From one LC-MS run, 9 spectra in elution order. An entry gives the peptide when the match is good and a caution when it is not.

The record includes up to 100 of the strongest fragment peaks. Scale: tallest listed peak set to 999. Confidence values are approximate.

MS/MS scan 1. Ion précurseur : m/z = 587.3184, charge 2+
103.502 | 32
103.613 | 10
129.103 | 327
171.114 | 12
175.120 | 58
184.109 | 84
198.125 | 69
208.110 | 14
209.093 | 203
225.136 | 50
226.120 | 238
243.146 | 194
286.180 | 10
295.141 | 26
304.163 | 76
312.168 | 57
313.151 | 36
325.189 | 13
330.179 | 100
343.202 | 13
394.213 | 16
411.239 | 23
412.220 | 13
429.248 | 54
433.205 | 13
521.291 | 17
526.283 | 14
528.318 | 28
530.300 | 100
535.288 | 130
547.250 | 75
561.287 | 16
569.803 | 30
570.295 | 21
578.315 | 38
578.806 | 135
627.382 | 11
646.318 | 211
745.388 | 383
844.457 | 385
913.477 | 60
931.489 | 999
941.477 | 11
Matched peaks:
- y1, 175.120
- b2-H2O, 225.136
- b2-NH3, 226.120
- b2, 243.146
- y2, 304.163
- b3-H2O, 312.168
- b3-NH3, 313.151
- b3, 330.179
- b4-H2O, 411.239
- b4-NH3, 412.220
- b4, 429.248
- y3, 433.205
- y9-H2O^2, 521.291
- b5, 528.318
- y9^2, 530.300
- y4, 547.250
- p-H2O^2, 578.315
- p-NH3^2, 578.806
- b6, 627.382
- y5, 646.318
- y6, 745.388
- y7, 844.457
- y8-H2O, 913.477
- y8, 931.489
Leading candidate: NKSVVVNEER 99%
Modifications: none; Mass error: +6.2 ppm; Bond coverage: 9 of 9; Species: Acididesulfobacillus acetoxydans; Precursor neutral mass: 1172.622 Da

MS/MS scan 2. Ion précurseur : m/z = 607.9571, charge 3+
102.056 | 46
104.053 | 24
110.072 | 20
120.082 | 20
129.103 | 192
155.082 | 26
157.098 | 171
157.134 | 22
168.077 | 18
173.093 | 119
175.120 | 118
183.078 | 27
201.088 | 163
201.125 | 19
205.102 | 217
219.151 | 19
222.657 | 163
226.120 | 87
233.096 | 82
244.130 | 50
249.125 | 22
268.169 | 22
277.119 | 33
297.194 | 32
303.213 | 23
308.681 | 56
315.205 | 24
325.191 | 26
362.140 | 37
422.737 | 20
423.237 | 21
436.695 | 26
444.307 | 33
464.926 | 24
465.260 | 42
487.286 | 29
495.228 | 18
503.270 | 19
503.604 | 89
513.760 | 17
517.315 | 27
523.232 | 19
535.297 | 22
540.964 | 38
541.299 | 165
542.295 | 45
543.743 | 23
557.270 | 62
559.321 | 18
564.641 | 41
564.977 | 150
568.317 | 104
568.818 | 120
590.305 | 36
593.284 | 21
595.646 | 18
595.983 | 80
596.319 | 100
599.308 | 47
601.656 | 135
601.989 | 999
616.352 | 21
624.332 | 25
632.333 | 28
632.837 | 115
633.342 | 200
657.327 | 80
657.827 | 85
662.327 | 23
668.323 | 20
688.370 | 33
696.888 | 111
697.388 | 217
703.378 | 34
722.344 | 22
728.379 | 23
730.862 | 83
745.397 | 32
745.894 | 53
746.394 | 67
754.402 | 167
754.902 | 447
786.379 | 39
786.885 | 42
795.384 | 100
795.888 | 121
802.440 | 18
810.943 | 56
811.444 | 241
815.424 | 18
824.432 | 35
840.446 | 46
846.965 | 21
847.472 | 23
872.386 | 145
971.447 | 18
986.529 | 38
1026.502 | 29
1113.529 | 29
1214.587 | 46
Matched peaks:
- imm E, 102.056
- imm M, 104.053
- imm H, 110.072
- imm F, 120.082
- y1-H2O, 129.103
- a2, 205.102
- b2, 233.096
- y2, 303.213
- b3, 362.140
- y9^2, 513.760
- y4, 517.315
- y10^2, 557.270
- y5, 632.333
- y12^2, 657.327
- y12^2+i, 657.827
- y6, 703.378
- y13-NH3^2, 722.344
- y13^2, 730.862
- y14-H2O^2, 786.379
- y14-H2O^2+i, 786.885
- y14^2, 795.384
- y14^2+i, 795.888
- y7, 840.446
- y9, 1026.502
- y10, 1113.529
- y11, 1214.587
Leading candidate: TMEFVTSGEHADVDRK 90%
Modifications: none; Mass error: +7.2 ppm; Bond coverage: 11 of 15; Species: Acididesulfobacillus acetoxydans; Precursor neutral mass: 1820.849 Da

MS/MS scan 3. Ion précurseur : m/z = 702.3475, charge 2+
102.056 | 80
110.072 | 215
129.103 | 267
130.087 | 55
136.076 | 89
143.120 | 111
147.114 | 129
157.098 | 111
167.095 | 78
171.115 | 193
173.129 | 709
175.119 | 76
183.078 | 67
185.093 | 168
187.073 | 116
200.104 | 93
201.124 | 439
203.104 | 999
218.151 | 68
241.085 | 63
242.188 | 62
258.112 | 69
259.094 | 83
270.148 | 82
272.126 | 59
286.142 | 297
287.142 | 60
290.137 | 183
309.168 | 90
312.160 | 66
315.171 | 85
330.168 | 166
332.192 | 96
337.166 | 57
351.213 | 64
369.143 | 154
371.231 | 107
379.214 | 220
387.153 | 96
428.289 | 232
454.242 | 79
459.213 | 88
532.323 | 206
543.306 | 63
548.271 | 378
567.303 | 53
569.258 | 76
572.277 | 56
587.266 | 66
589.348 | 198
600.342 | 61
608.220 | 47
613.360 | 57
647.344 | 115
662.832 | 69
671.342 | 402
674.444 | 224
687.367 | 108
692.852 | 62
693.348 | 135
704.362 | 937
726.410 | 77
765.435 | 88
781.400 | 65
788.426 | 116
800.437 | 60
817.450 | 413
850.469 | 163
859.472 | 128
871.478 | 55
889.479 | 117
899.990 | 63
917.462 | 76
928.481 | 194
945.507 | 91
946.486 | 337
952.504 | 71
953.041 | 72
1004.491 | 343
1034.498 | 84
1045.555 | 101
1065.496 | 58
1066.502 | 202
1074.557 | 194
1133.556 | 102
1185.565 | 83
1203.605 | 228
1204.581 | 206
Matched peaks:
- imm E, 102.056
- imm H, 110.072
- imm Y, 136.076
- y1, 175.119
- b2-NH3, 183.078
- b2, 200.104
- b4-NH3, 369.143
- y4, 532.323
- p-H2O^2, 693.348
- y6, 726.410
- y7, 889.479
- y9, 1133.556
- y10, 1204.581
Leading candidate: AQADEYGHPFLR 75%; else GDGEVGEDITANVK 5%; else something unlisted 20%
Precursor neutral mass: 1402.680 Da
Apparently also in the isolation window: SIEEQIGVSENAK (2+), giving y1 147.114, b2 201.124, y2 218.151, b3 330.168, b4 459.213, y5 548.271, y6 647.344, y7 704.362, y8 817.450, y9 945.507, y10 1074.557

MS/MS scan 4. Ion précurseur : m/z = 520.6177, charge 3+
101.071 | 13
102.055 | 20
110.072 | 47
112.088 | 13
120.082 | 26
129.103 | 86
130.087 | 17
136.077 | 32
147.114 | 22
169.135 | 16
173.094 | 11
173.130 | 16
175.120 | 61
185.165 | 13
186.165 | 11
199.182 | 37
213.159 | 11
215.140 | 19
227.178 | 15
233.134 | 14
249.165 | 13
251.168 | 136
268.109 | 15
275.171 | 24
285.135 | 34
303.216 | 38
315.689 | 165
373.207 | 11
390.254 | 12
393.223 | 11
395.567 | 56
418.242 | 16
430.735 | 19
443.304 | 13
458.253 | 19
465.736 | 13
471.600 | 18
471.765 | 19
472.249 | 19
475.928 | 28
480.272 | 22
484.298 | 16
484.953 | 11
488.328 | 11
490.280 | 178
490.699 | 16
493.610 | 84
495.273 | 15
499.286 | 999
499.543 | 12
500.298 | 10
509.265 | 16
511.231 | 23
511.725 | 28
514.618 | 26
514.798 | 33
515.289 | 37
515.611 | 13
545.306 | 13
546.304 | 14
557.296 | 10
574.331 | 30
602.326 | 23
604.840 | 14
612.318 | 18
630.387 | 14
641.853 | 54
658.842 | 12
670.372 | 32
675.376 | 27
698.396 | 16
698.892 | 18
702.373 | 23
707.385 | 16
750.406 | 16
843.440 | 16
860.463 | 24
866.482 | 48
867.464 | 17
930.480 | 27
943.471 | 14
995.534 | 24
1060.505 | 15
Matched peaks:
- imm E, 102.055
- imm R-NH3, 112.088
- y1, 175.120
- a2, 233.134
- y4^2, 251.168
- y5^2, 315.689
- y6^2, 373.207
- y10^3, 395.567
- y8^2, 458.253
- b8^2, 465.736
- y4-NH3, 484.298
- p-CH4SO^3, 499.286
- p-H2O^3, 514.618
- y9^2, 514.798
- y11-NH3^2, 641.853
- y12-NH3^2, 698.396
- y12-NH3^2+i, 698.892
- b6, 702.373
- b8-CH4SO, 866.482
- b8, 930.480
Leading candidate: M(+15.99)LDRLGLDELRGR 99%
Modifications: oxidation on M1; Mass error: +4.0 ppm; Bond coverage: 8 of 12; Species: Acididesulfobacillus acetoxydans; Precursor neutral mass: 1558.831 Da

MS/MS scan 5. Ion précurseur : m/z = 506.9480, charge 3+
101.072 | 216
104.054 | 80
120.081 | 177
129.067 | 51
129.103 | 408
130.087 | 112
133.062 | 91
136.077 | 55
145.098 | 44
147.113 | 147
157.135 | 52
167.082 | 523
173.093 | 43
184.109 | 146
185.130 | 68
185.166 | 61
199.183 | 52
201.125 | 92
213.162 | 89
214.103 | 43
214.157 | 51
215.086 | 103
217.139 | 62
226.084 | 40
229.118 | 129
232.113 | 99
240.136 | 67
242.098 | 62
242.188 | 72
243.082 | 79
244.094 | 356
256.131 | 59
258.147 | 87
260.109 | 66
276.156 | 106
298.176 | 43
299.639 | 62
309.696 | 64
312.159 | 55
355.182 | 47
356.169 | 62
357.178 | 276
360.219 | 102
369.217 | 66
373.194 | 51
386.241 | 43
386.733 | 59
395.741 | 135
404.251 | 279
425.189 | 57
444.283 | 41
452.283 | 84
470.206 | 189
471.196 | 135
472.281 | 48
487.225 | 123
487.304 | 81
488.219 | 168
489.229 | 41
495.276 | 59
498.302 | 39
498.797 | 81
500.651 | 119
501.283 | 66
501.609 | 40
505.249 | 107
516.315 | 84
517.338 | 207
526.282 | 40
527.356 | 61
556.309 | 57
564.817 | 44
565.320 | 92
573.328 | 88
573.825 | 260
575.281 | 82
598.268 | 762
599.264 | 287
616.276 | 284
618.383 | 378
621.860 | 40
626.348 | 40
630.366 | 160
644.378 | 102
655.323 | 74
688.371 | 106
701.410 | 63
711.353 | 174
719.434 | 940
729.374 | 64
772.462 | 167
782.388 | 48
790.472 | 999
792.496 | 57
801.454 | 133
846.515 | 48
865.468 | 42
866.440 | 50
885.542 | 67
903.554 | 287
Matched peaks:
- a1, 101.072
- imm M, 104.054
- y1-H2O, 129.103
- y1-NH3, 130.087
- AT-CO internal, 145.098
- y1, 147.113
- IA-CO internal, 157.135
- AT internal, 173.093
- IA internal, 185.130
- LD-CO internal, 201.125
- LD internal, 229.118
- a2, 232.113
- b2-H2O, 242.098
- LK internal, 242.188
- b2-NH3, 243.082
- DQ internal, 244.094
- y2-H2O, 258.147
- b2, 260.109
- y2, 276.156
- y5^2, 309.696
- b3-H2O, 355.182
- b3-NH3, 356.169
- LDQ internal, 357.178
- y6^2, 360.219
- b3, 373.194
- y3-H2O, 386.241
- y7-H2O^2, 386.733
- y7^2, 395.741
- y3, 404.251
- TTLK internal, 444.283
- y8^2, 452.283
- b4-H2O, 470.206
- b4-NH3, 471.196
- TLKE internal, 472.281
- b4, 488.219
- y9^2, 516.315
- y4, 517.338
- y10-H2O^2, 564.817
- y10^2, 573.825
- b5-H2O, 598.268
- b5, 616.276
- y5, 618.383
- y11-NH3^2, 621.860
- y11^2, 630.366
- b6-H2O, 711.353
- y6, 719.434
- b6, 729.374
- y7-H2O, 772.462
- b7-H2O, 782.388
- y7, 790.472
- y8-H2O, 885.542
- y8, 903.554
Leading candidate: QMLDQIATTLKEK 99%
Modifications: none; Mass error: +6.5 ppm; Bond coverage: 11 of 12; Species: Acididesulfobacillus acetoxydans; Precursor neutral mass: 1517.822 Da

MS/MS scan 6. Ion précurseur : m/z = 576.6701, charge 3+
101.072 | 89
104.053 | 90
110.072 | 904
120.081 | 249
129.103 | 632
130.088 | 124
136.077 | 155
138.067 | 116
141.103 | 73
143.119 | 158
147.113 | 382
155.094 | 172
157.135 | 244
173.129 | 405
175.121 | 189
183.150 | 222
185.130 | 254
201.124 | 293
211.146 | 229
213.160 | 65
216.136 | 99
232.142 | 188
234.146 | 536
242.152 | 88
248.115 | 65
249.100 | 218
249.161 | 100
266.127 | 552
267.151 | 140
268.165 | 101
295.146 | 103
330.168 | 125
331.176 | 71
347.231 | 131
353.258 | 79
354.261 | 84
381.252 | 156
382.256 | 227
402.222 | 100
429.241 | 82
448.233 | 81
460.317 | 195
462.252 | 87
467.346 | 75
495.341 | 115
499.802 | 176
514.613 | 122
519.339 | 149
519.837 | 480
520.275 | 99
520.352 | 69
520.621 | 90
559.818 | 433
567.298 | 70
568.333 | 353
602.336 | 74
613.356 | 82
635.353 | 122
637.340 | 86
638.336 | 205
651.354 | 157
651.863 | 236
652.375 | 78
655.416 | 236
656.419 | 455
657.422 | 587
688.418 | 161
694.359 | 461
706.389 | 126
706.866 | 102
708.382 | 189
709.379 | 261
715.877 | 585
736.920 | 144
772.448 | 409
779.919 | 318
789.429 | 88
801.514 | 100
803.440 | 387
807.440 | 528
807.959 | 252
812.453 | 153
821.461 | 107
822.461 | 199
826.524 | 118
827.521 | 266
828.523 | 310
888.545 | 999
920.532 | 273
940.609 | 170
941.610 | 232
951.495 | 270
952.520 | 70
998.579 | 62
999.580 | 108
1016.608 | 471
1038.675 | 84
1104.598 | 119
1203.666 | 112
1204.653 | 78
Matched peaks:
- y1-H2O, 129.103
- y1-NH3, 130.088
- y1, 147.113
- a2, 157.135
- b2, 185.130
- y6^2, 402.222
- y10^2, 602.336
- y11^2, 651.863
- y13^2, 736.920
- y14^2, 772.448
- y6, 803.440
- y15^2, 807.959
- y9, 1104.598
- y10, 1203.666
Leading candidate: IAAGLVVSTLREEELK 90%
Modifications: none; Mass error: +3.2 ppm; Bond coverage: 8 of 15; Species: Acididesulfobacillus acetoxydans; Precursor neutral mass: 1726.988 Da
Apparently also in the isolation window: HQSILDILSK (2+), giving y2 234.146, b2 266.127, y3 347.231, y4 460.317, b6 694.359, y7 801.514, b7 807.440, y8 888.545, b8 920.532, y9 1016.608

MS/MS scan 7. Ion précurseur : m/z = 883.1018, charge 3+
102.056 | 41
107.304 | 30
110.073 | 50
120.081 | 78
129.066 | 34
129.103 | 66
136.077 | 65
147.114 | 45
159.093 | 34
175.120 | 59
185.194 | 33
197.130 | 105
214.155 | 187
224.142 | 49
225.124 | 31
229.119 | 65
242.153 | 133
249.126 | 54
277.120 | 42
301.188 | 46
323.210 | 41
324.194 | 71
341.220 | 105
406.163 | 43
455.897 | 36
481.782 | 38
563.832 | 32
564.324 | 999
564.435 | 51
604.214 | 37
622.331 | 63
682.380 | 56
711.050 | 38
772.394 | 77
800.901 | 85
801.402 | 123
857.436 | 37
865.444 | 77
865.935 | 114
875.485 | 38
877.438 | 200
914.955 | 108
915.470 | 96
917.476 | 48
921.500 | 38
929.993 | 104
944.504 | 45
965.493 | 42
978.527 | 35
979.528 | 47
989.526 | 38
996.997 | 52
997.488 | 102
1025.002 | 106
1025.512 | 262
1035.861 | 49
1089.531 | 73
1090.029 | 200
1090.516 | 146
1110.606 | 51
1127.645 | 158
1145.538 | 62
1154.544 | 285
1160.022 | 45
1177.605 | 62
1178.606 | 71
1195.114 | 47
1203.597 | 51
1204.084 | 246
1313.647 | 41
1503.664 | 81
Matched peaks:
- imm E, 102.056
- imm Y, 136.077
- imm W, 159.093
- y1, 175.120
- a2, 214.155
- b2-H2O, 224.142
- b2-NH3, 225.124
- VE internal, 229.119
- b2, 242.153
- b3-H2O, 323.210
- b3-NH3, 324.194
- b3, 341.220
- y10^2, 564.324
- y13^2, 772.394
- y14^2, 800.901
- y14^2+i, 801.402
- p-NH3^3, 877.438
- y16^2, 914.955
- y18^2, 1025.002
- y19^2, 1089.531
- y10-NH3, 1110.606
- y10, 1127.645
- y20-NH3^2, 1145.538
- y21^2, 1203.597
- b13-NH3, 1503.664
Leading candidate: QLVEEGYVEGWDDPRMPTLSGLR 90%
Modifications: none; Mass error: +3.3 ppm; Bond coverage: 9 of 22; Species: Acididesulfobacillus acetoxydans; Precursor neutral mass: 2646.284 Da

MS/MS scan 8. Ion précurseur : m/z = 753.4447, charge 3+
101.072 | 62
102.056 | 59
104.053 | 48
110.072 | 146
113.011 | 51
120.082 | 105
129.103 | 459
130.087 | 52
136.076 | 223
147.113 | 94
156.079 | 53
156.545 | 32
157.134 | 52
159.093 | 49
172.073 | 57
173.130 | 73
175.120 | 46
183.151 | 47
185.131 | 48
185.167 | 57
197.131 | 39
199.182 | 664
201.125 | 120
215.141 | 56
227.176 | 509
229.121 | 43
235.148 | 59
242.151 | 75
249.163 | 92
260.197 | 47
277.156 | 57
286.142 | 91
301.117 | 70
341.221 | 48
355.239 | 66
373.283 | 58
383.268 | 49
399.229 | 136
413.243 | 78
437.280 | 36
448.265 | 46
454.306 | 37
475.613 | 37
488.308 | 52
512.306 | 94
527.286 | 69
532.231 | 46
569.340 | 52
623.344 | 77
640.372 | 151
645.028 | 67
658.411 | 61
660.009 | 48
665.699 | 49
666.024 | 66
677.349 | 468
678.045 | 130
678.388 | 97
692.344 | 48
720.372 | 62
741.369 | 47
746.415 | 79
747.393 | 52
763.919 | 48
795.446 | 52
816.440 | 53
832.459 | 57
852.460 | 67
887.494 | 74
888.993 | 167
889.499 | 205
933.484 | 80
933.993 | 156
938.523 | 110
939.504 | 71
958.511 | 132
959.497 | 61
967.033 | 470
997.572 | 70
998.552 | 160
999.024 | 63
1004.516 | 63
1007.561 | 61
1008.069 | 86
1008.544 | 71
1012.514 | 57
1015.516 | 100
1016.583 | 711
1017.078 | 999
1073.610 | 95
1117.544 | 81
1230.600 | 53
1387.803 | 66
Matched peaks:
- imm E, 102.056
- imm F, 120.082
- y1-H2O, 129.103
- y1-NH3, 130.087
- y1, 147.113
- a2, 199.182
- b2, 227.176
- y2, 260.197
- GID internal, 286.142
- y3, 373.283
- b4, 383.268
- y4, 488.308
- y17^3, 645.028
- y6, 658.411
- y15^2, 888.993
- y15^2+i, 889.499
- y16^2, 938.523
- y17-NH3^2, 958.511
- y17^2, 967.033
- y18-H2O^2, 1007.561
- y18-NH3^2, 1008.069
- y18^2, 1016.583
- y18^2+i, 1017.078
Leading candidate: IIVGVNEFTKEEKLGIDLLK 90%
Modifications: none; Mass error: +8.4 ppm; Bond coverage: 9 of 19; Species: Acididesulfobacillus acetoxydans; Precursor neutral mass: 2257.312 Da

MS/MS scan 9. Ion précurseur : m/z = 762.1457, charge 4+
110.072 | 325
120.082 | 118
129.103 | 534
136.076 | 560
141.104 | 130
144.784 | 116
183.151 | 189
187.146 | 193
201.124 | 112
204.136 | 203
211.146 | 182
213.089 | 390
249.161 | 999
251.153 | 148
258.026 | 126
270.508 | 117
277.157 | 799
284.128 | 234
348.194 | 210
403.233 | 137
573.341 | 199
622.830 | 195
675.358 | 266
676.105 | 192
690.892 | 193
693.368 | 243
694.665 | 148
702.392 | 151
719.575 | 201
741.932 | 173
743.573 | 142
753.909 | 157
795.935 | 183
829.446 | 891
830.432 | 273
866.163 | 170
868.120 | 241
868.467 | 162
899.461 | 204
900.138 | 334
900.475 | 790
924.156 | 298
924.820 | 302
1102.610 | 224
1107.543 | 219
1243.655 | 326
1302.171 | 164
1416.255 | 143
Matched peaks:
- imm F, 120.082
- y1-H2O, 129.103
- imm Y, 136.076
- y2, 204.136
- a2, 249.161
- b2, 277.157
- APD internal, 284.128
- b3, 348.194
- y4, 403.233
- y6, 573.341
- y25^4, 675.358
- y7, 702.392
- y23^3, 829.446
- y25^3, 900.138
- y25^3+i, 900.475
- y10, 1107.543
- y23^2, 1243.655
Leading candidate: LYAPDPADVEWAKGVVKVFEEEGIAQGK 90%
Modifications: none; Mass error: +1.4 ppm; Bond coverage: 8 of 27; Species: Acididesulfobacillus acetoxydans; Precursor neutral mass: 3044.554 Da

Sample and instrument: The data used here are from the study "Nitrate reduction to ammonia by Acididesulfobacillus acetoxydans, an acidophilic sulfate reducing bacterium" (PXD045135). The specimen is from Acididesulfobacillus acetoxydans. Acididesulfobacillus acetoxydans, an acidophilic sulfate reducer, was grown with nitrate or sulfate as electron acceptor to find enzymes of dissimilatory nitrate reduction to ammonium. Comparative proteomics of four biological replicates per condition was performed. Sample details: strain: DSM 29876; material: cells; medium: anoxic basal medium with glycerol and yeast extract; time: mid-exponential phase; treatment: nitrate as electron acceptor (20 mM nitrate). Proteins were subjected to digestion with trypsin. Acquisition: HCD on Orbitrap Exploris 480.